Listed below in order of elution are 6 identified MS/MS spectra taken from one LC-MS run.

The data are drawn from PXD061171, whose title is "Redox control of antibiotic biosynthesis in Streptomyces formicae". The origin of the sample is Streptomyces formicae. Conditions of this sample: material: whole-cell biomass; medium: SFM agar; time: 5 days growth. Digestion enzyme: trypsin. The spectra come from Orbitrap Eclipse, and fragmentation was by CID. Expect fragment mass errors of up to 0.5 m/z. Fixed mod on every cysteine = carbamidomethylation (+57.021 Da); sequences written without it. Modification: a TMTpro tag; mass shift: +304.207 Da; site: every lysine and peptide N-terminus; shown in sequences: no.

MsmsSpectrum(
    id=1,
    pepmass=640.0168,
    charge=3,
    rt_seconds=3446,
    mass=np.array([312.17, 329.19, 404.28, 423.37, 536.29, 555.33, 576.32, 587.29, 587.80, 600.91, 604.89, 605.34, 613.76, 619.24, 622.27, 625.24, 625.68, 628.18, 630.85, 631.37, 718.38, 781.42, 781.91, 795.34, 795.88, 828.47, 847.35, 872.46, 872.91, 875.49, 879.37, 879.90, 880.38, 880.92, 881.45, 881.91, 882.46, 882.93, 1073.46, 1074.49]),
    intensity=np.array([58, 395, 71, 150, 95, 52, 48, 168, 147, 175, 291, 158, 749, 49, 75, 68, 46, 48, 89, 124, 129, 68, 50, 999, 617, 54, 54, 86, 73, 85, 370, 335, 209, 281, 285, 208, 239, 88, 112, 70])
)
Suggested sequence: AVTLRPEEYPEPGR
Reliability: 0.99
Next best: none found
Mods: only the fixed ones
Precursor error: +0.3 ppm
Share of listed intensity explained: 33%
Cleavages seen: 7 of 13
Peak labels: 795.34: b11++ | 329.19: y3 | 600.91: b8++ | 423.37: b5++ | 718.38: y6 | 1073.46: y9 | 536.29: b7++ | 872.46: b13++ | 1074.49: y9 isotope | 312.17: y3-NH3 | 828.47: b5-NH3 | 847.35: y7 | 555.33: y5 | 576.32: b3

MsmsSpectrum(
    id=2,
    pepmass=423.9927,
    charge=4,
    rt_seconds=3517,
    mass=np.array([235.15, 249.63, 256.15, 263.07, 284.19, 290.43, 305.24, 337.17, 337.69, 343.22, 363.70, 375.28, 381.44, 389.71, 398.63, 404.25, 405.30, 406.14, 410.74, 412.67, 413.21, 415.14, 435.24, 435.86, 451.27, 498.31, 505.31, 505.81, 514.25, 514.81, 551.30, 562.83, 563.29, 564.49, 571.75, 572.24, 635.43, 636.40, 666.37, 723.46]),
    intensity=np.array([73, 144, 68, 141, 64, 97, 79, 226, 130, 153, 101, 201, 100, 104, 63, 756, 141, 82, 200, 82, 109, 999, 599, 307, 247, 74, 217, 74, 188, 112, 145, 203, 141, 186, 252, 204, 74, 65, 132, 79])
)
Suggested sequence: VFDGTPHHPLLR
Reliability: 0.99
Next best: none found
Mods: only the fixed ones
Precursor error: -0.9 ppm
Share of listed intensity explained: 35%
Cleavages seen: 7 of 11
Peak labels: 404.25: b1 | 435.24: y7++ | 571.75: y10++ | 514.25: y9++ | 551.30: b2 | 249.63: y4++ | 405.30: b1 isotope | 666.37: b3 | 723.46: b4 | 635.43: y5 | 498.31: y4

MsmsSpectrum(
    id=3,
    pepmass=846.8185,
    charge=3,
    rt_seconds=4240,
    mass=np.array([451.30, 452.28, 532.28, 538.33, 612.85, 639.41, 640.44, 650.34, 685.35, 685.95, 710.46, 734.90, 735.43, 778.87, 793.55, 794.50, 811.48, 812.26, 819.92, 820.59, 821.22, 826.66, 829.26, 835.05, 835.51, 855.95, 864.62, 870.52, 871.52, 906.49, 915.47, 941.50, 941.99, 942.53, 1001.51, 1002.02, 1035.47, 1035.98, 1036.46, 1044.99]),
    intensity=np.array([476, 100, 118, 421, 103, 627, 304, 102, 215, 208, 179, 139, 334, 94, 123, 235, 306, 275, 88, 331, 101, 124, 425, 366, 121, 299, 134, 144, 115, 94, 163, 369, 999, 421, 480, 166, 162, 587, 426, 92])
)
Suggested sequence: INPQIGGGSIGAVSTATATSK
Reliability: 0.90
Next best: none found
Mods: only the fixed ones
Precursor error: +1.0 ppm
Share of listed intensity explained: 52%
Cleavages seen: 11 of 20
Peak labels: 639.41: y3 | 1001.51: b19++ | 451.30: y1 | 829.26: b15++ | 538.33: y2 | 941.50: b18-H2O++ | 835.05: y16++ | 811.48: y5 | 640.44: y3 isotope | 794.50: y5-NH3 | 685.35: b12++ | 710.46: y4 | 915.47: b17++ | 870.52: b5 | 734.90: b13++ | 864.62: b16++ | 793.55: y5-H2O | 532.28: b2 | 650.34: b11++ | 452.28: y1 isotope | 819.92: b15-H2O++

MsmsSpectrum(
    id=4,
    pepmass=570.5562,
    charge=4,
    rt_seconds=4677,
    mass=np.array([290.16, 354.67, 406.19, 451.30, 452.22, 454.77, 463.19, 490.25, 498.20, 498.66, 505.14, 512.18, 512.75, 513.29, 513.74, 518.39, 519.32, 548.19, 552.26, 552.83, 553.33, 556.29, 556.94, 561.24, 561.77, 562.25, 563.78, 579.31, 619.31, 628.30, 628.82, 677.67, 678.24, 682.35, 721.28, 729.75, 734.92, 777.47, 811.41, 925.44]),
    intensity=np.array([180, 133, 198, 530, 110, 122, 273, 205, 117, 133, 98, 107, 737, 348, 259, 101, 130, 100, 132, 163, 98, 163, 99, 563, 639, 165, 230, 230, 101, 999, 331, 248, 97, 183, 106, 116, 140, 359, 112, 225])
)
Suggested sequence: VDYENVEFASIEQK
Reliability: 0.99
Next best: none found
Mods: only the fixed ones
Precursor error: -0.9 ppm
Share of listed intensity explained: 58%
Cleavages seen: 12 of 13
Peak labels: 628.30: y8++ | 512.75: b6++ | 561.24: y2-H2O | 451.30: y1 | 777.47: b11-H2O++ | 563.78: y7++ | 579.31: y2 | 925.44: b5 | 490.25: y6++ | 682.35: b3 | 290.16: y2++ | 734.92: y10++ | 354.67: y3++ | 519.32: b2 | 454.77: y5++ | 729.75: b10++ | 811.41: b4 | 452.22: y1 isotope | 678.24: y9++

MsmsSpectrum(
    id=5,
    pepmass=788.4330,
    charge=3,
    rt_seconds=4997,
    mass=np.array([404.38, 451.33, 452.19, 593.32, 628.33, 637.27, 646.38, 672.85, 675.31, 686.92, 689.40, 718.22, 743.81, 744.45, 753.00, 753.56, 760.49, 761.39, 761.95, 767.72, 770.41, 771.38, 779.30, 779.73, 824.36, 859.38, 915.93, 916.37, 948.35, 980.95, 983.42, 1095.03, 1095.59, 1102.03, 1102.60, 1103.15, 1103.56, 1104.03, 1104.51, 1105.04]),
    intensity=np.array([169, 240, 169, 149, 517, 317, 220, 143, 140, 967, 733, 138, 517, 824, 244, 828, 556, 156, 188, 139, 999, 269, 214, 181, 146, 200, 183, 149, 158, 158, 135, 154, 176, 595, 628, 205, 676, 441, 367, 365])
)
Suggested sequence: VEIPGLTSETEGGTRLPFR
Reliability: 0.99
Next best: none found
Mods: only the fixed ones
Precursor error: -1.9 ppm
Share of listed intensity explained: 14%
Cleavages seen: 5 of 18
Peak labels: 1102.03: b8 | 743.81: b4 | 779.30: b13-H2O++ | 1095.59: b18++ | 404.38: b1 | 980.95: y18++ | 916.37: y17++

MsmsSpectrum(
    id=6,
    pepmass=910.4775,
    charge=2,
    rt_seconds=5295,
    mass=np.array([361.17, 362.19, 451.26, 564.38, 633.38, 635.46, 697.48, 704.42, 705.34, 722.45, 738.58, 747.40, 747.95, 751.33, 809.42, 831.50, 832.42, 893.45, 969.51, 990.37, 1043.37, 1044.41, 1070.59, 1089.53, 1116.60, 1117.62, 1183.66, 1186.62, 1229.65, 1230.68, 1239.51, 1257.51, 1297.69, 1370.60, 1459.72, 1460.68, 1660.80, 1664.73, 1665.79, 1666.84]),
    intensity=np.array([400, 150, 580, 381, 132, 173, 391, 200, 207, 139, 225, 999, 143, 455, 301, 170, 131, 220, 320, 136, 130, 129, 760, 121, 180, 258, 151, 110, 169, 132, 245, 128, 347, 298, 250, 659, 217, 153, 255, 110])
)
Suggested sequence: GAAEVVAVDLDDWR
Reliability: 0.90
Next best: none found
Mods: only the fixed ones
Precursor error: -1.8 ppm
Share of listed intensity explained: 20%
Cleavages seen: 6 of 13
Peak labels: 361.17: y2 | 1370.60: y12-NH3 | 1459.72: b12 | 704.42: a5 or y5 | 1116.60: b9 | 831.50: b6 | 1229.65: b10 | 362.19: b1 | 633.38: b4 | 1230.68: b10 isotope